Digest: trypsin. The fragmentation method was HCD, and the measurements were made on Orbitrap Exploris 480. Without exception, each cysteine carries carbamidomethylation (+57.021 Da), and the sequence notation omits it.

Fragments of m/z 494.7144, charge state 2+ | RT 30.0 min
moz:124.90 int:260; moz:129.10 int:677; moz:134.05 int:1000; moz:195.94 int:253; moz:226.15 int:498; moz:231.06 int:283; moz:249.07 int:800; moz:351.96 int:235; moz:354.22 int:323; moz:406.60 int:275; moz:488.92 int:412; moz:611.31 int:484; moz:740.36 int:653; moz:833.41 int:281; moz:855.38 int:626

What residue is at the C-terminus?
It is aspartate (D).

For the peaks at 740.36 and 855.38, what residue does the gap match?
The separation is 115.02, consistent with aspartate (D) at residue mass 115.03.

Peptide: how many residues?
Number of residues: 8.

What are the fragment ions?
y1 = 134.05; y2 = 249.07; b2 = 226.15; b3 = 354.22; b5 = 611.31; b6 = 740.36; b7 = 855.38; y2-H2O = 231.06

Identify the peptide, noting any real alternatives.
1. KPQQEEDD (0.99)

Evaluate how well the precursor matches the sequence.
Calc. m/z 494.7145, error -0.3 ppm.

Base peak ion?
m/z 134.05 is due to y1, that is, the last residue (D), charge 1+.

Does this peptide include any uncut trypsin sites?
No missed sites.